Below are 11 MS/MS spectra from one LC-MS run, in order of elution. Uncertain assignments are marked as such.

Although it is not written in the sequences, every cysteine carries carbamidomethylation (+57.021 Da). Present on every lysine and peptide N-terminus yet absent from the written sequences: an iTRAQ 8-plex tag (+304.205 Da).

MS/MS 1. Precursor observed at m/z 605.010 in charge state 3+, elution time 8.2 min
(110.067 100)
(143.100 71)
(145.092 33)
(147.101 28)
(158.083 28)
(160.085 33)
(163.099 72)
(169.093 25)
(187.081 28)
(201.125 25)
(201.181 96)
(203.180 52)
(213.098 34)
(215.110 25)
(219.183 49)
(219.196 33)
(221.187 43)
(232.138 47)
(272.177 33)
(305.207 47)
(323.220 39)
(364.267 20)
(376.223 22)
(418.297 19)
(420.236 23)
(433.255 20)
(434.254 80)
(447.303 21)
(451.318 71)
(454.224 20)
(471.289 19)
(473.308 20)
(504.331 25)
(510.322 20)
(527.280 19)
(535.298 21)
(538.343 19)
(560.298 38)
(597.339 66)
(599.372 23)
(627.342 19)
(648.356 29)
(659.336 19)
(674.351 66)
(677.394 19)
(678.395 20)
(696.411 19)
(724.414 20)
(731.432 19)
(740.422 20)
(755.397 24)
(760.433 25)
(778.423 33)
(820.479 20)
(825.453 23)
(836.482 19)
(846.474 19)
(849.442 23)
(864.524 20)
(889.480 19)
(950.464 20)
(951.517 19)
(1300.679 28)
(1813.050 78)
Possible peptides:
1. IMPGGELSSGEK 70%
2. another sequence or form 30%
Peak assignments:
(110.067 100) (unknown)
(143.100 71) (unknown)
(145.092 33) (unknown)
(147.101 28) (unknown)
(158.083 28) (unknown)
(160.085 33) (unknown)
(163.099 72) (unknown)
(169.093 25) (unknown)
(187.081 28) (unknown)
(201.125 25) (unknown)
(201.181 96) (unknown)
(203.180 52) (unknown)
(213.098 34) (unknown)
(215.110 25) (unknown)
(219.183 49) (unknown)
(219.196 33) (unknown)
(221.187 43) (unknown)
(232.138 47) (unknown)
(272.177 33) (unknown)
(305.207 47) (unknown)
(323.220 39) (unknown)
(364.267 20) (unknown)
(376.223 22) (unknown)
(418.297 19) (b1)
(420.236 23) (unknown)
(433.255 20) (unknown)
(434.254 80) (unknown)
(447.303 21) (unknown)
(451.318 71) (y1)
(454.224 20) (unknown)
(471.289 19) (unknown)
(473.308 20) (unknown)
(504.331 25) (unknown)
(510.322 20) (unknown)
(527.280 19) (unknown)
(535.298 21) (unknown)
(538.343 19) (unknown)
(560.298 38) (unknown)
(597.339 66) (unknown)
(599.372 23) (unknown)
(627.342 19) (unknown)
(648.356 29) (unknown)
(659.336 19) (unknown)
(674.351 66) (unknown)
(677.394 19) (unknown)
(678.395 20) (unknown)
(696.411 19) (unknown)
(724.414 20) (y4)
(731.432 19) (unknown)
(740.422 20) (unknown)
(755.397 24) (unknown)
(760.433 25) (b5)
(778.423 33) (unknown)
(820.479 20) (unknown)
(825.453 23) (unknown)
(836.482 19) (unknown)
(846.474 19) (unknown)
(849.442 23) (unknown)
(864.524 20) (unknown)
(889.480 19) (b6)
(950.464 20) (unknown)
(951.517 19) (unknown)
(1300.679 28) (unknown)
(1813.050 78) (unknown)

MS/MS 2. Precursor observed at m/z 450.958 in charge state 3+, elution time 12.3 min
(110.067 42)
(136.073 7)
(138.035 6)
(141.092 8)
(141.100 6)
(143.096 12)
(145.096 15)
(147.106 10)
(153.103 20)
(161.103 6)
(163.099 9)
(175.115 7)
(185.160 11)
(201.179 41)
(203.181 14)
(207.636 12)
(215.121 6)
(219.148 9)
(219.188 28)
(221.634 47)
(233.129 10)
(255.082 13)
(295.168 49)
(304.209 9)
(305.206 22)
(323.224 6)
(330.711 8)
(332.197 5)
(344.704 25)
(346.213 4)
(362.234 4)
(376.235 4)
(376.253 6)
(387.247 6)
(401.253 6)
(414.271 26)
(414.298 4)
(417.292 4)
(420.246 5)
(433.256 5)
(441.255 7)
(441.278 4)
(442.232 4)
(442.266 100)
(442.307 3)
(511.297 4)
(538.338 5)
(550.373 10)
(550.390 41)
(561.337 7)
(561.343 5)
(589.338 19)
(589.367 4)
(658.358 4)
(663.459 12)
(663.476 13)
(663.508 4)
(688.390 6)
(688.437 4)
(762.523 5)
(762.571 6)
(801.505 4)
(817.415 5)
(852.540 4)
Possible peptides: unknown

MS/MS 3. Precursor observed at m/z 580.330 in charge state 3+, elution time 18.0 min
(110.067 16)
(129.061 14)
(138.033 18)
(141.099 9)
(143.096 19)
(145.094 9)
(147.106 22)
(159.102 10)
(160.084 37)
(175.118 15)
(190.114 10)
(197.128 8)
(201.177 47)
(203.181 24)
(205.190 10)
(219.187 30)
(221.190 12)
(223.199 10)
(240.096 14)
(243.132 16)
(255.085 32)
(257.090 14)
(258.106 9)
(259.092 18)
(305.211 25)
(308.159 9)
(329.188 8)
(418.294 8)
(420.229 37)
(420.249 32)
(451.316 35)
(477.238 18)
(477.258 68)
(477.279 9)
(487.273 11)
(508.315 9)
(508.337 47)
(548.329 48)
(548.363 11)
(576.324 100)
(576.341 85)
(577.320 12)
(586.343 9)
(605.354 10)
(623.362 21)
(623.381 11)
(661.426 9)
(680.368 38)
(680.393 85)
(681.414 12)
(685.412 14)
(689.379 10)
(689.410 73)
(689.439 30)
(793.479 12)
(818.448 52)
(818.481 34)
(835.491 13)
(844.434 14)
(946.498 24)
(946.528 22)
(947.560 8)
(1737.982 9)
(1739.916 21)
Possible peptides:
1. GDLIDEMLFIIR 35%
2. another sequence or form 65%
Peak assignments:
(110.067 16) (unknown)
(129.061 14) (unknown)
(138.033 18) (unknown)
(141.099 9) (unknown)
(143.096 19) (unknown)
(145.094 9) (unknown)
(147.106 22) (unknown)
(159.102 10) (unknown)
(160.084 37) (unknown)
(175.118 15) (y1)
(190.114 10) (unknown)
(197.128 8) (unknown)
(201.177 47) (unknown)
(203.181 24) (unknown)
(205.190 10) (unknown)
(219.187 30) (unknown)
(221.190 12) (unknown)
(223.199 10) (unknown)
(240.096 14) (unknown)
(243.132 16) (unknown)
(255.085 32) (unknown)
(257.090 14) (unknown)
(258.106 9) (unknown)
(259.092 18) (unknown)
(305.211 25) (whole tag)
(308.159 9) (unknown)
(329.188 8) (unknown)
(418.294 8) (unknown)
(420.229 37) (unknown)
(420.249 32) (unknown)
(451.316 35) (unknown)
(477.238 18) (unknown)
(477.258 68) (b2)
(477.279 9) (unknown)
(487.273 11) (unknown)
(508.315 9) (unknown)
(508.337 47) (unknown)
(548.329 48) (unknown)
(548.363 11) (y4)
(576.324 100) (unknown)
(576.341 85) (unknown)
(577.320 12) (unknown)
(586.343 9) (unknown)
(605.354 10) (unknown)
(623.362 21) (unknown)
(623.381 11) (unknown)
(661.426 9) (y5)
(680.368 38) (y11-H2O^2+)
(680.393 85) (unknown)
(681.414 12) (unknown)
(685.412 14) (b4-H2O)
(689.379 10) (y11^2+)
(689.410 73) (unknown)
(689.439 30) (unknown)
(793.479 12) (unknown)
(818.448 52) (b5)
(818.481 34) (unknown)
(835.491 13) (unknown)
(844.434 14) (unknown)
(946.498 24) (unknown)
(946.528 22) (unknown)
(947.560 8) (unknown)
(1737.982 9) (unknown)
(1739.916 21) (unknown)

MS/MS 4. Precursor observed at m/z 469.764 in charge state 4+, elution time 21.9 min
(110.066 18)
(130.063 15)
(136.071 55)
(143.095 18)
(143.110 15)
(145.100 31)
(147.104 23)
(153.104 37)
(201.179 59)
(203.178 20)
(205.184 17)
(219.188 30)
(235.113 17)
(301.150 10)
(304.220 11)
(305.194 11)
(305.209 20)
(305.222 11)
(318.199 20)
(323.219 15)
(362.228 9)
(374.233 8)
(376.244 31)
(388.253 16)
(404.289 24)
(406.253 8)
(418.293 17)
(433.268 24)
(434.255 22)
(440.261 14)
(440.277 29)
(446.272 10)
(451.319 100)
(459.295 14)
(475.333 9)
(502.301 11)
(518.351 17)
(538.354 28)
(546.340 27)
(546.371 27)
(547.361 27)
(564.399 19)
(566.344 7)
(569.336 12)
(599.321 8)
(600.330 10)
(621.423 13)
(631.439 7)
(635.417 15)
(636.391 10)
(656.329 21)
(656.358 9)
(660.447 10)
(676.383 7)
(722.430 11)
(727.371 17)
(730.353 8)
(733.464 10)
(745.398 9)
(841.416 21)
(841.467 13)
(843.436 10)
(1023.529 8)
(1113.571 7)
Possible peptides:
1. YMGANISLSPSK 90%
Protein's organism: Arachis hypogaea
Peak assignments:
(110.066 18) (unknown)
(130.063 15) (unknown)
(136.071 55) (unknown)
(143.095 18) (unknown)
(143.110 15) (unknown)
(145.100 31) (unknown)
(147.104 23) (unknown)
(153.104 37) (unknown)
(201.179 59) (unknown)
(203.178 20) (unknown)
(205.184 17) (unknown)
(219.188 30) (unknown)
(235.113 17) (unknown)
(301.150 10) (unknown)
(304.220 11) (unknown)
(305.194 11) (unknown)
(305.209 20) (whole tag)
(305.222 11) (unknown)
(318.199 20) (y3^2+)
(323.219 15) (unknown)
(362.228 9) (unknown)
(374.233 8) (unknown)
(376.244 31) (unknown)
(388.253 16) (unknown)
(404.289 24) (unknown)
(406.253 8) (unknown)
(418.293 17) (unknown)
(433.268 24) (unknown)
(434.255 22) (unknown)
(440.261 14) (unknown)
(440.277 29) (a1)
(446.272 10) (unknown)
(451.319 100) (y1)
(459.295 14) (unknown)
(475.333 9) (unknown)
(502.301 11) (unknown)
(518.351 17) (unknown)
(538.354 28) (y2)
(546.340 27) (unknown)
(546.371 27) (unknown)
(547.361 27) (unknown)
(564.399 19) (unknown)
(566.344 7) (y8-H2O^2+)
(569.336 12) (unknown)
(599.321 8) (b2)
(600.330 10) (unknown)
(621.423 13) (unknown)
(631.439 7) (unknown)
(635.417 15) (unknown)
(636.391 10) (unknown)
(656.329 21) (b3)
(656.358 9) (unknown)
(660.447 10) (unknown)
(676.383 7) (unknown)
(722.430 11) (y4)
(727.371 17) (b4)
(730.353 8) (unknown)
(733.464 10) (unknown)
(745.398 9) (unknown)
(841.416 21) (b5)
(841.467 13) (unknown)
(843.436 10) (unknown)
(1023.529 8) (b7-H2O)
(1113.571 7) (unknown)

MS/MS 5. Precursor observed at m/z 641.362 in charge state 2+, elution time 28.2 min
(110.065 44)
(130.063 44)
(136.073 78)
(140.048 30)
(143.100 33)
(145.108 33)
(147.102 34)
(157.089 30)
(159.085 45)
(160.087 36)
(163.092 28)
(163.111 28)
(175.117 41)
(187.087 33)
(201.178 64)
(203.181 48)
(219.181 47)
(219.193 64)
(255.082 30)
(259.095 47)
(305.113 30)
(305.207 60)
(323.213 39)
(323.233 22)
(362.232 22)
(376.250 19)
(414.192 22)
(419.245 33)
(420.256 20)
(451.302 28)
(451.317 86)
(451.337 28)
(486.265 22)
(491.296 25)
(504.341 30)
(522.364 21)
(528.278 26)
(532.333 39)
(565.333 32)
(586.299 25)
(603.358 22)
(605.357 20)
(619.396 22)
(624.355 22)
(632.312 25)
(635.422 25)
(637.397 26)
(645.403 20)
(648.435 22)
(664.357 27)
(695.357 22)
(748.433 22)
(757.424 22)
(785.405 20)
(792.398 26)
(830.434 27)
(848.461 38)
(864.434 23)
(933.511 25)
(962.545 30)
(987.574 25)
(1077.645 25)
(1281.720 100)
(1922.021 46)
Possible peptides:
1. EGFGIAEVR 55%
2. another sequence or form 45%
Peak assignments:
(110.065 44) (unknown)
(130.063 44) (unknown)
(136.073 78) (unknown)
(140.048 30) (unknown)
(143.100 33) (unknown)
(145.108 33) (unknown)
(147.102 34) (unknown)
(157.089 30) (unknown)
(159.085 45) (unknown)
(160.087 36) (unknown)
(163.092 28) (unknown)
(163.111 28) (unknown)
(175.117 41) (y1)
(187.087 33) (unknown)
(201.178 64) (unknown)
(203.181 48) (unknown)
(219.181 47) (unknown)
(219.193 64) (unknown)
(255.082 30) (unknown)
(259.095 47) (unknown)
(305.113 30) (unknown)
(305.207 60) (unknown)
(323.213 39) (unknown)
(323.233 22) (unknown)
(362.232 22) (unknown)
(376.250 19) (unknown)
(414.192 22) (unknown)
(419.245 33) (unknown)
(420.256 20) (unknown)
(451.302 28) (unknown)
(451.317 86) (unknown)
(451.337 28) (unknown)
(486.265 22) (unknown)
(491.296 25) (unknown)
(504.341 30) (unknown)
(522.364 21) (unknown)
(528.278 26) (unknown)
(532.333 39) (unknown)
(565.333 32) (unknown)
(586.299 25) (unknown)
(603.358 22) (unknown)
(605.357 20) (unknown)
(619.396 22) (unknown)
(624.355 22) (unknown)
(632.312 25) (unknown)
(635.422 25) (unknown)
(637.397 26) (unknown)
(645.403 20) (unknown)
(648.435 22) (unknown)
(664.357 27) (unknown)
(695.357 22) (b4)
(748.433 22) (unknown)
(757.424 22) (unknown)
(785.405 20) (unknown)
(792.398 26) (unknown)
(830.434 27) (unknown)
(848.461 38) (y8)
(864.434 23) (unknown)
(933.511 25) (unknown)
(962.545 30) (unknown)
(987.574 25) (unknown)
(1077.645 25) (unknown)
(1281.720 100) (unknown)
(1922.021 46) (unknown)

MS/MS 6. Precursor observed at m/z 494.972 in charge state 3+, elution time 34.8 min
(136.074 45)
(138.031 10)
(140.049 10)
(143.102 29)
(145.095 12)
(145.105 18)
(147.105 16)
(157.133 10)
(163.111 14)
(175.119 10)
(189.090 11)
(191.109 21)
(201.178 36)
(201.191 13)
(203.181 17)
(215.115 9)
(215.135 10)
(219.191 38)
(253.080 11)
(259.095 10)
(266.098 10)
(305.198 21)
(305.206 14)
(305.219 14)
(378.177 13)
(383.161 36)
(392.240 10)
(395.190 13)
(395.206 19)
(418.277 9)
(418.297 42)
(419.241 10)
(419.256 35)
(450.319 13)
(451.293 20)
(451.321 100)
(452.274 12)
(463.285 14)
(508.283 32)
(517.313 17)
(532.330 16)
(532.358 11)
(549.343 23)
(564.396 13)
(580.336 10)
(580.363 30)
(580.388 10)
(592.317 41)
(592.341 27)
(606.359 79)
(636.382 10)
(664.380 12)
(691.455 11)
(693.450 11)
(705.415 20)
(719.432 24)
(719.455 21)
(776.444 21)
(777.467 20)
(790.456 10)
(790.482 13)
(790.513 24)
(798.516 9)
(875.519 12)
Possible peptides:
1. LMGLALEK 90%
Peak assignments:
(136.074 45) (unknown)
(138.031 10) (unknown)
(140.049 10) (unknown)
(143.102 29) (unknown)
(145.095 12) (unknown)
(145.105 18) (unknown)
(147.105 16) (unknown)
(157.133 10) (unknown)
(163.111 14) (unknown)
(175.119 10) (unknown)
(189.090 11) (unknown)
(191.109 21) (unknown)
(201.178 36) (unknown)
(201.191 13) (unknown)
(203.181 17) (unknown)
(215.115 9) (unknown)
(215.135 10) (unknown)
(219.191 38) (unknown)
(253.080 11) (unknown)
(259.095 10) (unknown)
(266.098 10) (unknown)
(305.198 21) (unknown)
(305.206 14) (unknown)
(305.219 14) (unknown)
(378.177 13) (unknown)
(383.161 36) (unknown)
(392.240 10) (unknown)
(395.190 13) (unknown)
(395.206 19) (unknown)
(418.277 9) (unknown)
(418.297 42) (b1)
(419.241 10) (unknown)
(419.256 35) (unknown)
(450.319 13) (unknown)
(451.293 20) (unknown)
(451.321 100) (y1)
(452.274 12) (unknown)
(463.285 14) (unknown)
(508.283 32) (unknown)
(517.313 17) (unknown)
(532.330 16) (unknown)
(532.358 11) (unknown)
(549.343 23) (b2)
(564.396 13) (unknown)
(580.336 10) (unknown)
(580.363 30) (y2)
(580.388 10) (unknown)
(592.317 41) (unknown)
(592.341 27) (unknown)
(606.359 79) (b3)
(636.382 10) (unknown)
(664.380 12) (unknown)
(691.455 11) (unknown)
(693.450 11) (y3)
(705.415 20) (unknown)
(719.432 24) (unknown)
(719.455 21) (unknown)
(776.444 21) (unknown)
(777.467 20) (unknown)
(790.456 10) (unknown)
(790.482 13) (b5)
(790.513 24) (unknown)
(798.516 9) (unknown)
(875.519 12) (unknown)
Likely co-fragmented peptide: SAEIAVVLYGR (3+), giving y1 175.119, y3 395.206, b2 463.285, b4 705.415, b5 776.444, y7 777.467, b6 875.519

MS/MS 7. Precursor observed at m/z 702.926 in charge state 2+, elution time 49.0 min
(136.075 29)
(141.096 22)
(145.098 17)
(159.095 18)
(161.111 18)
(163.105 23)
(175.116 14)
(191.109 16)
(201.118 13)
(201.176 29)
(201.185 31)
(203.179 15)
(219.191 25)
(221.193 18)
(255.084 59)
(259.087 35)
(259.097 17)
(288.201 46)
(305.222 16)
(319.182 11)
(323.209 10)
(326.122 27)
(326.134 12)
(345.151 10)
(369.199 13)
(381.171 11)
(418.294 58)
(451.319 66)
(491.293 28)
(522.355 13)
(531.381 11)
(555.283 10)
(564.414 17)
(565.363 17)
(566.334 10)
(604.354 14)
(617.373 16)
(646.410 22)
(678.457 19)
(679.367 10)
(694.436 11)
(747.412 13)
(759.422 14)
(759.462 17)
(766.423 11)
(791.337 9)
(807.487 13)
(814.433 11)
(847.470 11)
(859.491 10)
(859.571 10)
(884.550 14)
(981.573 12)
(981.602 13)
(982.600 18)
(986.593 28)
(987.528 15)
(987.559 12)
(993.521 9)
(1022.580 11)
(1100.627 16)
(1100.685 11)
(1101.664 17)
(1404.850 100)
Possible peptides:
1. IIDIVSGDLR 55%
2. another sequence or form 45%
Peak assignments:
(136.075 29) (unknown)
(141.096 22) (unknown)
(145.098 17) (unknown)
(159.095 18) (unknown)
(161.111 18) (unknown)
(163.105 23) (unknown)
(175.116 14) (y1)
(191.109 16) (unknown)
(201.118 13) (unknown)
(201.176 29) (unknown)
(201.185 31) (unknown)
(203.179 15) (unknown)
(219.191 25) (unknown)
(221.193 18) (unknown)
(255.084 59) (unknown)
(259.087 35) (unknown)
(259.097 17) (unknown)
(288.201 46) (y2)
(305.222 16) (unknown)
(319.182 11) (unknown)
(323.209 10) (unknown)
(326.122 27) (unknown)
(326.134 12) (unknown)
(345.151 10) (unknown)
(369.199 13) (unknown)
(381.171 11) (unknown)
(418.294 58) (b1)
(451.319 66) (unknown)
(491.293 28) (unknown)
(522.355 13) (unknown)
(531.381 11) (b2)
(555.283 10) (unknown)
(564.414 17) (unknown)
(565.363 17) (unknown)
(566.334 10) (unknown)
(604.354 14) (unknown)
(617.373 16) (unknown)
(646.410 22) (b3)
(678.457 19) (unknown)
(679.367 10) (unknown)
(694.436 11) (unknown)
(747.412 13) (unknown)
(759.422 14) (y7)
(759.462 17) (unknown)
(766.423 11) (unknown)
(791.337 9) (unknown)
(807.487 13) (unknown)
(814.433 11) (unknown)
(847.470 11) (unknown)
(859.491 10) (unknown)
(859.571 10) (unknown)
(884.550 14) (unknown)
(981.573 12) (unknown)
(981.602 13) (unknown)
(982.600 18) (unknown)
(986.593 28) (unknown)
(987.528 15) (unknown)
(987.559 12) (y9)
(993.521 9) (unknown)
(1022.580 11) (unknown)
(1100.627 16) (unknown)
(1100.685 11) (unknown)
(1101.664 17) (unknown)
(1404.850 100) (unknown)

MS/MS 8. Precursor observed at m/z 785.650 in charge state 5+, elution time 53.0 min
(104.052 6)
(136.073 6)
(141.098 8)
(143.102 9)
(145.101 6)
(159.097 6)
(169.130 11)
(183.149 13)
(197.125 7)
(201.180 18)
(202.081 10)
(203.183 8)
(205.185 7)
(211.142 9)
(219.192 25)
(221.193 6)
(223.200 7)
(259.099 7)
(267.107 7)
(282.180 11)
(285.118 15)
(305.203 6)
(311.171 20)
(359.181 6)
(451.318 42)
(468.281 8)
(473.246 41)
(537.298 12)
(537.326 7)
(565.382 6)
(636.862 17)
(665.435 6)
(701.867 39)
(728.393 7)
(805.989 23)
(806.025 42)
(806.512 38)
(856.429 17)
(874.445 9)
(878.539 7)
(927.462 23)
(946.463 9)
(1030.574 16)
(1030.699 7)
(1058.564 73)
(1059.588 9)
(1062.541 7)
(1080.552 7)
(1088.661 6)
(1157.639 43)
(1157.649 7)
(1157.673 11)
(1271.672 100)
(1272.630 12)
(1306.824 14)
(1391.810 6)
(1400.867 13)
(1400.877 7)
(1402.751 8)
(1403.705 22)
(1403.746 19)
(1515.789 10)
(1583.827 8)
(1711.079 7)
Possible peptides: no confident match

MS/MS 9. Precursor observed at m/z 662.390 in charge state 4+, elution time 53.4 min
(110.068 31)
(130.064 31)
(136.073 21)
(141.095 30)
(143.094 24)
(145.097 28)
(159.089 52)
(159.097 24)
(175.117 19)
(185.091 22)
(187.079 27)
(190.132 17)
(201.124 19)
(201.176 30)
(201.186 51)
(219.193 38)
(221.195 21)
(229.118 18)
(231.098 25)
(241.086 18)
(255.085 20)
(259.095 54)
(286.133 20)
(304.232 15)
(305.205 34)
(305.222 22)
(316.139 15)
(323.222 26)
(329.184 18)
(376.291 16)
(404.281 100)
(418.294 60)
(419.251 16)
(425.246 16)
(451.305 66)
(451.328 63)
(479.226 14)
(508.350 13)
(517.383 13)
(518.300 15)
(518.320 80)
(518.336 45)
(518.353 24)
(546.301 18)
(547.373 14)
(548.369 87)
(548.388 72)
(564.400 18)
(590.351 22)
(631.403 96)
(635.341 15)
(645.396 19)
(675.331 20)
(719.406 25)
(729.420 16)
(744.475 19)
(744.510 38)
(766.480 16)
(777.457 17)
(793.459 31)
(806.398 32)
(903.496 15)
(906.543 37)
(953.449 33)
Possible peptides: not identified

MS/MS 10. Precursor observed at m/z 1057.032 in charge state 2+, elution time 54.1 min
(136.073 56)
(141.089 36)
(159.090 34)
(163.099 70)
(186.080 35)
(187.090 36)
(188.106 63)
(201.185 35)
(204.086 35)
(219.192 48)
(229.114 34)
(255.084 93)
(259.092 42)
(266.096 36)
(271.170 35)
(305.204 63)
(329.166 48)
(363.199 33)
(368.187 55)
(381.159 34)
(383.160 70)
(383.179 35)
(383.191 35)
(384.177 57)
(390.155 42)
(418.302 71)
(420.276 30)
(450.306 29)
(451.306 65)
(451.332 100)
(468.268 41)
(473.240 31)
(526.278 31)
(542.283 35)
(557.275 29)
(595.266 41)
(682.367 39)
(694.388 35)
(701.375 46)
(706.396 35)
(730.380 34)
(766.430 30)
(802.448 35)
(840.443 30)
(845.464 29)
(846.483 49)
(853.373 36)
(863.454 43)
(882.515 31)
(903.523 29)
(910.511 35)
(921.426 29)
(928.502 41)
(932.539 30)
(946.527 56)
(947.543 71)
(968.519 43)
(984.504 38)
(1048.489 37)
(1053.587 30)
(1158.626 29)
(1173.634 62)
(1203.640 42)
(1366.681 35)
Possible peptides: no peptide assigned

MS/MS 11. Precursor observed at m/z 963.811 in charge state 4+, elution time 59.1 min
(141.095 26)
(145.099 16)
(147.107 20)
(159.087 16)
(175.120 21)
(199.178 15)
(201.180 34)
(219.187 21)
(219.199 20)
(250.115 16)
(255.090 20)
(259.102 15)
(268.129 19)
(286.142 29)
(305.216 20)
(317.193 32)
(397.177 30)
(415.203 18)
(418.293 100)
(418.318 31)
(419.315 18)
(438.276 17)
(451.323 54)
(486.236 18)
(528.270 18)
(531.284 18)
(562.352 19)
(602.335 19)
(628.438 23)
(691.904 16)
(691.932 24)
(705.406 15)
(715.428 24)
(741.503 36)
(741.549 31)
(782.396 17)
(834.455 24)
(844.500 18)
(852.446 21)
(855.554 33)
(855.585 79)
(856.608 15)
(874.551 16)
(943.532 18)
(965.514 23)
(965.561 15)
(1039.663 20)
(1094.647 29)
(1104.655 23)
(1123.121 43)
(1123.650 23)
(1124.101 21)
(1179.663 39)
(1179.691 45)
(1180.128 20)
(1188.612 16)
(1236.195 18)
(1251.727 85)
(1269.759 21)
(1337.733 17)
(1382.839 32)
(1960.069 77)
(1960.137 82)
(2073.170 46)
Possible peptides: none found

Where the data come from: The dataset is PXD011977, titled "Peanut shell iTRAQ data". The sample analysed here came from Arachis hypogaea. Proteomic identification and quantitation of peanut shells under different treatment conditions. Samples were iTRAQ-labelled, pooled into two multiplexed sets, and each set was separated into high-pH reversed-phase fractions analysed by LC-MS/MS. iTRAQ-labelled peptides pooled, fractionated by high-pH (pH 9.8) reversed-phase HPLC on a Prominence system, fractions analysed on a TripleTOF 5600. The proteins had been digested by trypsin. Spectra from TripleTOF 5600.